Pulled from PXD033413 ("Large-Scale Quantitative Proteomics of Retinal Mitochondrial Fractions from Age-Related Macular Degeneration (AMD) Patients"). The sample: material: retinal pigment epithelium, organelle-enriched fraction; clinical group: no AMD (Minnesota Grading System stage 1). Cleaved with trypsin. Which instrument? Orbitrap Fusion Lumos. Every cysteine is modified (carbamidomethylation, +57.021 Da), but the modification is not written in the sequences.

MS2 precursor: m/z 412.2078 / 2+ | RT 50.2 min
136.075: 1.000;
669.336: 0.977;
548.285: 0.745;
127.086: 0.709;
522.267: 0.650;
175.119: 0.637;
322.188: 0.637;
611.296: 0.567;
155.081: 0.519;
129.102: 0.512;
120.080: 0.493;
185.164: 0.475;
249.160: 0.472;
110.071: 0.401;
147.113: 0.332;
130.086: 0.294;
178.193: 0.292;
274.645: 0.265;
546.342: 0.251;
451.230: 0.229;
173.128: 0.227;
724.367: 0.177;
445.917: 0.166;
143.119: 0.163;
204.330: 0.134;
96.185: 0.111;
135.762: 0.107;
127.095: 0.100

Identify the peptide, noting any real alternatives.
GPFAEFR (0.99)

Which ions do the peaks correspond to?
120.080 imm. F
127.086 a2
155.081 b2
175.119 y1
322.188 y2
451.230 y3
522.267 y4
669.336 y5

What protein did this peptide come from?
Dol-P-Glc:Glc(2)Man(9)GlcNAc(2)-PP-Dol alpha-1,2-glucosyltransferase (ALG10, Q5BKT4), residues 225 to 231 (shared; other genes: 1).

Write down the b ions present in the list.
b2.

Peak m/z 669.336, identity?
That's y5 at m/z 669.336, in other words the last 5 residues (FAEFR), charge 1+.